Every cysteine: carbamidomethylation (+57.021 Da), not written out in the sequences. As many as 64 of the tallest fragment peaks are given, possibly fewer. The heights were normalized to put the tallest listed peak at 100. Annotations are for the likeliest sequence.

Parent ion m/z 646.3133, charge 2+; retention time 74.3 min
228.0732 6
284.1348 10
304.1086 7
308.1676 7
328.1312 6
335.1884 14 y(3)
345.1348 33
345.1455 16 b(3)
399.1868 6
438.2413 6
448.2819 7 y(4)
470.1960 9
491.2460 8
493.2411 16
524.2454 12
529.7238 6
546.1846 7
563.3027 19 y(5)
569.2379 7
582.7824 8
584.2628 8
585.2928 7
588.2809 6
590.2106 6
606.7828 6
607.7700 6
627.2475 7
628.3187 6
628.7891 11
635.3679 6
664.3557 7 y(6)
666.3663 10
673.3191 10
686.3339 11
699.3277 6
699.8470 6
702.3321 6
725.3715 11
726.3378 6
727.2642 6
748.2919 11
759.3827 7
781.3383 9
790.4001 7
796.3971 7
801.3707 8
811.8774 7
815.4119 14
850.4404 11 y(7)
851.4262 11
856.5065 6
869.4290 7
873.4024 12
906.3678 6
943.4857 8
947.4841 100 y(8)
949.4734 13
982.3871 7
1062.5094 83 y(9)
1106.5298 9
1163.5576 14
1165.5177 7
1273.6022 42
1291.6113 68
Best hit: TQDPWTDITSK
Match confidence: 0.99
Mods: none
Monoisotopic mass: 1290.6092 Da
Mass error: +2.2 ppm
Explained intensity: 31%
Bond coverage: 7 of 10
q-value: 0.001
Measured neutral mass: 1290.612 Da
Peptide ends: one end was not made by the enzyme
Stretches of unproven order: T1-Q2, T9-K11

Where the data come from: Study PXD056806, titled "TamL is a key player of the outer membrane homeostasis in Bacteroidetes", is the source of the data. The sample was sourced from Flavobacterium johnsoniae. Outer membrane or OMV proteins digested by FASP with trypsin; nanoLC (C18 Aurora 25 cm, 60 min gradient) on timsTOF Pro with DDA-PASEF. Recorded for this sample: medium: CYE medium. The peptides come from proteins digested with trypsin. Spectrometer: timsTOF Pro.